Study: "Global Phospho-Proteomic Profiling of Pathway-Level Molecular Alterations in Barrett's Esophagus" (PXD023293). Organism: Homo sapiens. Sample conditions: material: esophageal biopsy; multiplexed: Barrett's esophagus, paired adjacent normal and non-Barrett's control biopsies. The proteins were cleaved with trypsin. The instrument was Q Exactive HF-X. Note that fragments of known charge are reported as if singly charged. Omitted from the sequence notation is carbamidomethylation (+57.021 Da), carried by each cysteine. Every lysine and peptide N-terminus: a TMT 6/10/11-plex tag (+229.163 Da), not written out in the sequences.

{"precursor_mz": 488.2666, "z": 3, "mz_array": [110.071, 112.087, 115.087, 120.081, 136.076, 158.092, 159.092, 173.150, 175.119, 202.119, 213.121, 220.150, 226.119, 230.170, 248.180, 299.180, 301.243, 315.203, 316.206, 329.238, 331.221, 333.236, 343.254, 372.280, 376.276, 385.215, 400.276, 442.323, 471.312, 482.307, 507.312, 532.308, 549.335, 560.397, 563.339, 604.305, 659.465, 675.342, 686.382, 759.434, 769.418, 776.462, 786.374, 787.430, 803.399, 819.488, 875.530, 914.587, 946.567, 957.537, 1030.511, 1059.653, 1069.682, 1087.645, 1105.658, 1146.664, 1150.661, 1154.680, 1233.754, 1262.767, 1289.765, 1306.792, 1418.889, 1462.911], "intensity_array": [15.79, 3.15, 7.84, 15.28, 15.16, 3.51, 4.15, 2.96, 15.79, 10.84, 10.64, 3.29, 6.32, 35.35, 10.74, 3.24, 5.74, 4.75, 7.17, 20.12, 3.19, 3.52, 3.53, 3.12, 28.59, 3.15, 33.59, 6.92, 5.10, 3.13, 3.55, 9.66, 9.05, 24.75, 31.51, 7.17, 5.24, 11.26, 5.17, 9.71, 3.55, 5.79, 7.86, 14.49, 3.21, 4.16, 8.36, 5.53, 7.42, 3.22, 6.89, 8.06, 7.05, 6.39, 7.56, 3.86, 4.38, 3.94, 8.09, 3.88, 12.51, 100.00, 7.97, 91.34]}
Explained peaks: 112.087 -> imm R-NH3, 136.076 -> imm Y, 158.092 -> y(1)-NH3, 175.119 -> y(1), 230.170 -> intact tag, 301.243 -> a(1), 329.238 -> b(1), 372.280 -> a(2), 385.215 -> y(3)-NH3, 400.276 -> b(2), 563.339 -> b(3), 604.305 -> y(5), 675.342 -> y(6), 786.374 -> y(7)-NH3, 803.399 -> y(7)
Leading candidate: VAYPQADSNLR
Confidence: near certain
Modified residues: only the fixed ones
Precursor error: +0.1 ppm
Cleavages seen: 7 of 10
Protein match: Nuclear pore complex protein Nup133 (NUP133, Q8WUM0)
Residues: 788-798
Order taken from the database: D7-L10